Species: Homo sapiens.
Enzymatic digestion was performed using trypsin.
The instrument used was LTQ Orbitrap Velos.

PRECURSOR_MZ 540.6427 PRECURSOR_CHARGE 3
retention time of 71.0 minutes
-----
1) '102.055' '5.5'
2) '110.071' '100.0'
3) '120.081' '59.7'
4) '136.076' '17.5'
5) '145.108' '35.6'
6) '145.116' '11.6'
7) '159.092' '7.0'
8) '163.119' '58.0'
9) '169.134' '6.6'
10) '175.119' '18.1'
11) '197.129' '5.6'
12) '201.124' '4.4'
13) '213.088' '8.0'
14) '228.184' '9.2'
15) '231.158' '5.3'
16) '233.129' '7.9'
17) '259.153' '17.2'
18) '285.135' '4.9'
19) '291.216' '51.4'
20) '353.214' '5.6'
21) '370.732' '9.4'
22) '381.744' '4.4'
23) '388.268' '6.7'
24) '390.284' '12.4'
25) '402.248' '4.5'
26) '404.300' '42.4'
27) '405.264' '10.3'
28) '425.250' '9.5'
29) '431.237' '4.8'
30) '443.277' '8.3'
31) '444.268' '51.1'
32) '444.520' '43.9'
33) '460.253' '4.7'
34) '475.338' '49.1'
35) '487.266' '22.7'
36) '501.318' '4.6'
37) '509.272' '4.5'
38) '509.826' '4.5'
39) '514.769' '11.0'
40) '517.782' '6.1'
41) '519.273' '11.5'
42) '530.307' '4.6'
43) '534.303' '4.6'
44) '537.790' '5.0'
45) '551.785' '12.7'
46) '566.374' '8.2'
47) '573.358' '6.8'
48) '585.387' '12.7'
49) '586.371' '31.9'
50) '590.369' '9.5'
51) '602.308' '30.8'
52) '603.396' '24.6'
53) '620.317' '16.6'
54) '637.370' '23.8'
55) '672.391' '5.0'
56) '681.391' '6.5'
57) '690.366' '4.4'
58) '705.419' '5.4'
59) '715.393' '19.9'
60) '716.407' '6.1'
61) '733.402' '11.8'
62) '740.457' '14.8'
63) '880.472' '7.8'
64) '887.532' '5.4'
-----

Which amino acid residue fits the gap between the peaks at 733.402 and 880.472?
The residue matching the gap of 147.070 is phenylalanine (F), residue mass 147.068.

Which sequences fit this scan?
[iTRAQ4plex]-NPYTIFHQALK[iTRAQ4plex] - very high, 99%

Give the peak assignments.
110.07: immonium H; 120.08: immonium F; 136.08: immonium Y; 145.11: tag ion; 231.16: a1; 259.15: b1; 285.14: int. FH; 291.22: y1; 370.73: y5++; 404.30: y2; 444.27: y6++; 475.34: y3; 509.27: b7++; 519.27: b3; 585.39: y4-H2O; 586.37: y4-NH3; 602.31: b4-H2O; 603.40: y4; 620.32: b4; 672.39: y10-H2O++; 681.39: y10++; 715.39: b5-H2O; 716.41: b5-H2O iso1; 733.40: b5; 740.46: y5; 880.47: b6; 887.53: y6

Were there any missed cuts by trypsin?
No site was missed.